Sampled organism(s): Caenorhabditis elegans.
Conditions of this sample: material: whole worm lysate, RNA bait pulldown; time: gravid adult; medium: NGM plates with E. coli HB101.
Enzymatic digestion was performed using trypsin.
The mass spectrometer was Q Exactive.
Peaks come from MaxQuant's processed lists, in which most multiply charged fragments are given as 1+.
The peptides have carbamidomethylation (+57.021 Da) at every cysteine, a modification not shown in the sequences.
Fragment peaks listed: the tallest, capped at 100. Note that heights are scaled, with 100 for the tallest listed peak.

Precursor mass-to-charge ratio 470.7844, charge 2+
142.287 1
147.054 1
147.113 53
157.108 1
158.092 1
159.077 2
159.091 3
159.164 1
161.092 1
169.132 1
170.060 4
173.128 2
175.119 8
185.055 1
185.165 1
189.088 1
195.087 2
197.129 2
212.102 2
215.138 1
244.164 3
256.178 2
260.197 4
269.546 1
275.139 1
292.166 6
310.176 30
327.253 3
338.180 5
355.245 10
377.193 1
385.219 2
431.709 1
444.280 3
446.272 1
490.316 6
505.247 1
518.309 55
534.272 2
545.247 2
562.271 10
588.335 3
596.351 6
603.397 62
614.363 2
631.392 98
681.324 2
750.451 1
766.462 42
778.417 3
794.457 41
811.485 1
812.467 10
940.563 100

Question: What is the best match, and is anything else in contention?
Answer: RVVYLYK
Probability: 95%

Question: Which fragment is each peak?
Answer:
y1 +K: 147.113
y2 +Y: 310.176
b2 +RV: 256.178
b3 +V: 355.245
b4 +Y: 518.309
b5 +L: 631.392
b6 +Y: 794.457
y2-H2O: 292.166
b5-NH3: 614.363
a3: 327.253
a4: 490.316
a5: 603.397
a6: 766.462
parent: 940.563

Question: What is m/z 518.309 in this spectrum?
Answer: The ion at m/z 518.309 is b4, corresponding to the first 4 residues (RVVY), charge 1+.

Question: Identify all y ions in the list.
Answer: y1 and y2.